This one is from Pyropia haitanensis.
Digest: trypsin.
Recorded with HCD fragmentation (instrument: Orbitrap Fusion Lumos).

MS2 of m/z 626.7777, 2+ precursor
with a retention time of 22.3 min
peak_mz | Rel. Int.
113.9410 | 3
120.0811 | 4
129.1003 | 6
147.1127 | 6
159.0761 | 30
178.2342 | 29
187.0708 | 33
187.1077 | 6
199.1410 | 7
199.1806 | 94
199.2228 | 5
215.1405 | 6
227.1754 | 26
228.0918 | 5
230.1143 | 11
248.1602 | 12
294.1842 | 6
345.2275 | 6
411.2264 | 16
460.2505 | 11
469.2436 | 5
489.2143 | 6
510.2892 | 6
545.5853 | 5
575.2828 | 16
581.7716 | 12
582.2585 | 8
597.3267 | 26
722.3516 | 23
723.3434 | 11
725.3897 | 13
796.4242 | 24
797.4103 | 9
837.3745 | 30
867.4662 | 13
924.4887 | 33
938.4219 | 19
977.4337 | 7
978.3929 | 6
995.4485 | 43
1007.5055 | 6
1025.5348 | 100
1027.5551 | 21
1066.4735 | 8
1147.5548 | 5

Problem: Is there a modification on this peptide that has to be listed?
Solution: Nope.

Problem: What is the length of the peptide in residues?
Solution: Length: 12 residues.

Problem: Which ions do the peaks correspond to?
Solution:
345.2275 y3
460.2505 y4
575.2828 y5
722.3516 y6
837.3745 y7
938.4219 y8
995.4485 y9
1066.4735 y10
187.0708 b2
977.4337 y9-H2O
489.2143 y9-H2O²⁺
159.0761 a2
230.1143 a3
120.0811 immonium F

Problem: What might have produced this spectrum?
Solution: DAAGTDFDDVAR
How sure: 99%

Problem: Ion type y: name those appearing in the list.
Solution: y3, y4, y5, y6, y7, y8, y9 and y10.

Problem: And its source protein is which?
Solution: Uncharacterized protein (I4F81_006962, A0ACC3C373, Pyropia yezoensis), residues 59 to 70.

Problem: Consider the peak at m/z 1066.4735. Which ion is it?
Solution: m/z 1066.4735 is identified as y10, representing the last 10 residues (AGTDFDDVAR), charge 1+.

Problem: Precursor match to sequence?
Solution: m/z calculated: 626.7757. Resulting error: +3.3 ppm.